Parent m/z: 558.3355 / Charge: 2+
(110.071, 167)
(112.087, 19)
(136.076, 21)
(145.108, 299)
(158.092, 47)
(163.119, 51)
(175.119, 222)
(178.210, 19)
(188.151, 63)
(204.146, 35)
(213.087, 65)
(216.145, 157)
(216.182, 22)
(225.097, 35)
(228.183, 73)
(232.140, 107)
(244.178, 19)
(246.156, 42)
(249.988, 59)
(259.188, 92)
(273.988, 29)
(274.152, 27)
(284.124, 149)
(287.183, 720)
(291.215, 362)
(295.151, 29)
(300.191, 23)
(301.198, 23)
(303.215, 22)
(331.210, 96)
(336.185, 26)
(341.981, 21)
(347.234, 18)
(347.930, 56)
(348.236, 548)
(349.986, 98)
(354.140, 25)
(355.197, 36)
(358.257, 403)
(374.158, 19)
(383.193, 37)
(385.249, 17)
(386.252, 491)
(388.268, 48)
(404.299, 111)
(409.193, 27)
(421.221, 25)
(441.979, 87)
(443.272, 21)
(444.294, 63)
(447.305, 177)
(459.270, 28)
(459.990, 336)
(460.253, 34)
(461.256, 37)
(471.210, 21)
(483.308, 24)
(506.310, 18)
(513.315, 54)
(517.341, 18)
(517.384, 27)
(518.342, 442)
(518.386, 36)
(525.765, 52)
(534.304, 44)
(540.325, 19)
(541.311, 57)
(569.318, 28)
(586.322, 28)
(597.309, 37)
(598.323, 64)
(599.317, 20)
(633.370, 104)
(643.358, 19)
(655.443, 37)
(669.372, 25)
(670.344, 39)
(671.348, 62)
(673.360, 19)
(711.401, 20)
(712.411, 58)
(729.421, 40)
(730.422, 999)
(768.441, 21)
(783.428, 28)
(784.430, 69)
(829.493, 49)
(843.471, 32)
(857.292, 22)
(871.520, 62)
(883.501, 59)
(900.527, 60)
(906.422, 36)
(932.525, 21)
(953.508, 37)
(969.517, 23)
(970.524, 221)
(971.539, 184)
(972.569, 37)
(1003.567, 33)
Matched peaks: 730.422 -> y6, 287.183 -> b2, 348.236 -> y2, 386.252 -> b3, 518.342 -> y4, 358.257 -> a3, 291.215 -> y1, 145.108 -> cleaved tag, 447.305 -> y3, 216.145 -> b1, 284.124 -> int PDA, 633.370 -> y5, 331.210 -> y2-NH3, 259.188 -> a2, 213.087 -> int PD, 188.151 -> a1, 900.527 -> y8, 883.501 -> y8-NH3, 712.411 -> y6-H2O, 829.493 -> y7, 383.193 -> int AVPD, 669.372 -> b6, 483.308 -> b4, 768.441 -> b7
Shortlist:
1) [iTRAQ4plex]-AAVPDAVGK[iTRAQ4plex] (0.99)
Calculated monoisotopic mass: 1114.6590 Da
Mass error: -2.3 ppm
Intensity explained: 59%

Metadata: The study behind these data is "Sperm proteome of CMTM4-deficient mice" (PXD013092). Species of origin: Mus musculus. Sample conditions: material: sperm; itraq mix: Cmtm4 knockout and wild type. Proteins were proteolysed with trypsin. Instrument for these spectra: Q Exactive.